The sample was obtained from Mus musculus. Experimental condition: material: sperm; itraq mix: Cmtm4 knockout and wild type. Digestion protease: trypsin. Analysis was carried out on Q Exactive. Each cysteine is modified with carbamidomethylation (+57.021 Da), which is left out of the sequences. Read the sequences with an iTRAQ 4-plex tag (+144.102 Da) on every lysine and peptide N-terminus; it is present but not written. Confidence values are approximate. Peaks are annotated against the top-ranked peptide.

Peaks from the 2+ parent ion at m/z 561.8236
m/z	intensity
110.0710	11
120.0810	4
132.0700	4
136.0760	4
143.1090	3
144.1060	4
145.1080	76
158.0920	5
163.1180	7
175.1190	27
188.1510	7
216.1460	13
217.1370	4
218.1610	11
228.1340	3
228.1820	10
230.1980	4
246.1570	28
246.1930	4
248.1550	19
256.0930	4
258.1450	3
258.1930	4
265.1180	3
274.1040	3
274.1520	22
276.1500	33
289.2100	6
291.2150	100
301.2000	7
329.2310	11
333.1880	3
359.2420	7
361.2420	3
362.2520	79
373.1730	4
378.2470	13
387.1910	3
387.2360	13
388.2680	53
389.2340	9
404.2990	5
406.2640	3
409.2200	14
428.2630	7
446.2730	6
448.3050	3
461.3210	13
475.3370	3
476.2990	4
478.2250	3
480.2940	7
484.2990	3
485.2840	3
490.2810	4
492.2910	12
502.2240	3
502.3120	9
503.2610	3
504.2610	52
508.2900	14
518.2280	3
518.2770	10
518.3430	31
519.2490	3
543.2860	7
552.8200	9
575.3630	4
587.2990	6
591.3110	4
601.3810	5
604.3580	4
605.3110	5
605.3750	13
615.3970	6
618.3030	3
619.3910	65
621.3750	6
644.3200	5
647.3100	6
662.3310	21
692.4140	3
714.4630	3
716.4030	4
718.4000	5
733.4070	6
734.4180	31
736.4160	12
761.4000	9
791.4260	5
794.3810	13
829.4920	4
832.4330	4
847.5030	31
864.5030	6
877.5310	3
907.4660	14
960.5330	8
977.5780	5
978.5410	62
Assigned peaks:
mz,ion
291.2150,y(1)
362.2520,y(2)
461.3210,y(3)
518.3430,y(4)
619.3910,y(5)
734.4180,y(6)
847.5030,y(7)
276.1500,b(1)
389.2340,b(2)
504.2610,b(3)
605.3110,b(4)
662.3310,b(5)
761.4000,b(6)
832.4330,b(7)
601.3810,y(5)-H2O
716.4030,y(6)-H2O
829.4920,y(7)-H2O
587.2990,b(4)-H2O
644.3200,b(5)-H2O
248.1550,a(1)
361.2420,a(2)
733.4070,a(6)
552.8200,precursor-H2O++
228.1340,internal-GVA
256.0930,internal-DTG-H2O
258.1450,internal-TGV
274.1040,internal-DTG
373.1730,internal-DTGV
387.1910,internal-LDTG
145.1080,tag ion
Best match: MLDTGVAK
How sure: 99%
Lower-ranked matches: none close
PTMs: only the fixed ones; Precursor mass error: -2.8 ppm; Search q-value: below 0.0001; Protein match: Transport and Golgi organization protein 1 homolog (Mia3, Q8BI84); Position in protein: 974-981; Organism: Mus musculus; Measured neutral mass: 1121.633 Da